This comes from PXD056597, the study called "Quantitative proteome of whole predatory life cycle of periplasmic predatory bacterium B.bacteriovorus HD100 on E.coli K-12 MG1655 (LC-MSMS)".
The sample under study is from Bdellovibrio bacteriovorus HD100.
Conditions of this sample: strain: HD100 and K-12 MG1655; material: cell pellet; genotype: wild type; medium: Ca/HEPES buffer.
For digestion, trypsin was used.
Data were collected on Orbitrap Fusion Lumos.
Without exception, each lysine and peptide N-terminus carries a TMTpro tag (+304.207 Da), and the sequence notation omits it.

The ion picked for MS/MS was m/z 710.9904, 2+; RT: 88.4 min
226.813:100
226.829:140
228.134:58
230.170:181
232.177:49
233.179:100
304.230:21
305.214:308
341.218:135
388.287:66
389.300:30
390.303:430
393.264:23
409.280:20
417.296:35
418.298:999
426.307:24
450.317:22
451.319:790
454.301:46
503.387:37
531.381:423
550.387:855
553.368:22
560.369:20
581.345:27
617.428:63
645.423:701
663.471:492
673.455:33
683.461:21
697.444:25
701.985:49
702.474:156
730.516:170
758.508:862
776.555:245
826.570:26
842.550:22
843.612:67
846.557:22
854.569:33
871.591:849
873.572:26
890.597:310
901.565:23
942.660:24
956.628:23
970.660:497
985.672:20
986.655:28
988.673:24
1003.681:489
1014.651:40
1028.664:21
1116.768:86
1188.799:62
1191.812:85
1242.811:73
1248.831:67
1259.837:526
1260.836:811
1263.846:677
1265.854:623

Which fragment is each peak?
451.319: y1 +K, 550.387: y2 +V, 663.471: y3 +I, 776.555: y4 +L, 890.597: y5 +N, 1003.681: y6 +L, 418.298: b1 +I, 531.381: b2 +L, 645.423: b3 +N, 758.508: b4 +L, 871.591: b5 +I, 970.660: b6 +V, 873.572: y5-NH3, 986.655: y6-NH3, 854.569: b5-NH3, 390.303: a1, 503.387: a2, 617.428: a3, 730.516: a4, 942.660: a6, 701.985: prec-H2O²⁺, 702.474: prec-NH3²⁺, 228.134: int. LN, 341.218: int. LNL, 454.301: int. LNLI, 305.214: tag ion

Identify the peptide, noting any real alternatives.
1) ILNLIVK	secure, 99%

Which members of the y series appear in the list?
y1, y2, y3, y4, y5 and y6.